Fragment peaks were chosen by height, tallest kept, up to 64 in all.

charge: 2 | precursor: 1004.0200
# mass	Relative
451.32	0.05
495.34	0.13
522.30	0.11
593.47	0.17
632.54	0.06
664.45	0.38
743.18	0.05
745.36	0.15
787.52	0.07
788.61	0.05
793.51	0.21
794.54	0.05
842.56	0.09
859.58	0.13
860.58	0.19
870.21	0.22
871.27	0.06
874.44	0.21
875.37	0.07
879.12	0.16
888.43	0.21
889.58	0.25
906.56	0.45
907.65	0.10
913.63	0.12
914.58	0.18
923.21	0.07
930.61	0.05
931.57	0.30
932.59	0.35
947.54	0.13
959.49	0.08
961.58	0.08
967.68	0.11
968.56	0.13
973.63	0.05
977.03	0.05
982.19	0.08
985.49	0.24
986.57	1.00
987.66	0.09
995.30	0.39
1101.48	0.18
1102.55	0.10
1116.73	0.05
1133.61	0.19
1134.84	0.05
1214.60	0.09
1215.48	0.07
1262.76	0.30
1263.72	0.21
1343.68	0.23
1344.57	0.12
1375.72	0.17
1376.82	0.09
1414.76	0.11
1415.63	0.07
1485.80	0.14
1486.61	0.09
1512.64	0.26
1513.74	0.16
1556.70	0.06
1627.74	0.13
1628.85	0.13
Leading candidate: LHEDHLEQVLEAAAQAAR[Label:13C(6)] - 0.99
Precursor mass error: -1.1 ppm; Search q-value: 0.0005; Protein match: Exosome complex component RRP41 (Exosc4, Q921I9); Precursor neutral mass: 2006.025 Da; Residues the ladder does not order: Q8-V9, Q15-R18
Peak annotations: 451.32 = y4, 495.34 = b4, 522.30 = y5, 593.47 = y6, 664.45 = y7, 745.36 = b6, 793.51 = y8, 794.54 = y8 isotope, 874.44 = b7, 875.37 = b7 isotope, 879.12 = y16(2+), 888.43 = y9-H2O, 889.58 = y9-NH3, 906.56 = y9, 907.65 = y9 isotope, 947.54 = y17(2+), 985.49 = b8-NH3, 995.30 = p-H2O(2+), 1101.48 = b9, 1102.55 = b9 isotope, 1116.73 = y11-NH3, 1133.61 = y11, 1214.60 = b10, 1215.48 = b10 isotope, 1262.76 = y12, 1263.72 = y12 isotope, 1343.68 = b11, 1344.57 = b11 isotope, 1375.72 = y13, 1376.82 = y13 isotope, 1414.76 = b12, 1415.63 = b12 isotope, 1485.80 = b13, 1486.61 = b13 isotope, 1512.64 = y14, 1513.74 = y14 isotope, 1556.70 = b14, 1627.74 = y15, 1628.85 = y15 isotope

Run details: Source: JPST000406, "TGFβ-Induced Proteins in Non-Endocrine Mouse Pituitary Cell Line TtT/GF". The origin of the sample is Mus musculus. The study asks which proteins are induced by TGFβ in the mouse pituitary cell line TtT/GF, which has folliculostellate and pericyte-like properties. SILAC was used: vehicle-treated cells in light medium were mixed with heavy-labelled cells treated with TGFβ or with the TGFβ receptor I inhibitor SB431542, in three experiments, with fractionated samples measured twice. Experimental condition: strain: TtT/GF; material: cultured cells; silac mix: vehicle (light) and SB431542 TGFβ receptor I inhibitor (heavy); fraction: fraction 5. The enzyme used for digestion was trypsin. The data come from LTQ Orbitrap. Low-resolution MS/MS; allow 0.5 m/z on fragment masses.